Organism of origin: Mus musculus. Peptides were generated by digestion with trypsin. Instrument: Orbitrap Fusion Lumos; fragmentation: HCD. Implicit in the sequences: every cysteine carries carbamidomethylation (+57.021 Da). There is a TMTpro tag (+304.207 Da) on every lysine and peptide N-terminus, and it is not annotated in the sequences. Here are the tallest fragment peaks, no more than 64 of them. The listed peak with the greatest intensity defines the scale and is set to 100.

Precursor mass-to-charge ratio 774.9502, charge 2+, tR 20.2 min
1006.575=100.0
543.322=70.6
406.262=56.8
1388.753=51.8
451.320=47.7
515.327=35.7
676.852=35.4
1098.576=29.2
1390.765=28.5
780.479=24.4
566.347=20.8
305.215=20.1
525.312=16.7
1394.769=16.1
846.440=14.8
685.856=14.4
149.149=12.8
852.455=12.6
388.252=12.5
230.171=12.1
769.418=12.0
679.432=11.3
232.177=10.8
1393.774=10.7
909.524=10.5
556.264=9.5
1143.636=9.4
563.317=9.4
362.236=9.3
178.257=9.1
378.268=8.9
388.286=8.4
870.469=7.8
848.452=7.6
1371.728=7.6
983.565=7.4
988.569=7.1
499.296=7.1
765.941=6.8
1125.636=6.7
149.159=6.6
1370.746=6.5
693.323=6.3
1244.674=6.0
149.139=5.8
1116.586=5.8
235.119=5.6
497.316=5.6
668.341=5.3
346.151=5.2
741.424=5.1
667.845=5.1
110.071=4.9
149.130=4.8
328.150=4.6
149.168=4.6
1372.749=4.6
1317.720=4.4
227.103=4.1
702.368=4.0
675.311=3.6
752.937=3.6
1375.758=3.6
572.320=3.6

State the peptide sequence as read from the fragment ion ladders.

With m/z 774.9502 and charge 2+, the precursor has a neutral mass of 1547.886 Da.

Reading from the C-terminal end, the y series starts at water plus a proton (19.018):
y1 451.320: +432.302 = K(+304.21)
y2 566.347: +115.027 = D
y3 679.432: +113.085 = L/I
y4 780.479: +101.047 = T
y5 909.524: +129.045 = E
y6 1006.575: +97.051 = P
y7 1143.636: +137.061 = H
Interval from the last y ion to the full peptide (MH+): 405.26 = T with the terminal +304.21

b series, reading in from the N-terminus, initial value a proton (1.007):
b1 406.262: +405.255 = T with the terminal +304.21
b2 543.322: +137.060 = H
b4 769.418: +226.096 = a gap consistent with E + P
b5 870.469: +101.051 = T
b7 1098.576: +228.107 = a gap consistent with D + L/I, or E + V, or M + P
Step from the last b ion to MH+ less water: 432.31 = K(+304.21)

Assigned peptide THPETLDK, theoretical mass 1547.880 Da. Telling L from I takes more than these masses.

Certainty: 99%
Ion assignments:
m/z 110.07: imm(H)
m/z 227.10: internal-PE
m/z 235.12: internal-HP
m/z 305.22: intact tag
m/z 328.15: internal-PET
m/z 378.27: a(1)
m/z 406.26: b(1)
m/z 451.32: y(1)
m/z 515.33: a(2)
m/z 525.31: b(2)-18
m/z 543.32: b(2)
m/z 556.26: internal-PETLD
m/z 563.32: y(7)-18(2+)
m/z 566.35: y(2)
m/z 572.32: y(7)(2+)
m/z 679.43: y(3)
m/z 741.42: a(4)
m/z 765.94: precursor-18(2+)
m/z 769.42: b(4)
m/z 780.48: y(4)
m/z 852.46: b(5)-18
m/z 870.47: b(5)
m/z 909.52: y(5)
m/z 988.57: y(6)-18
m/z 1006.58: y(6)
m/z 1098.58: b(7)
m/z 1143.64: y(7)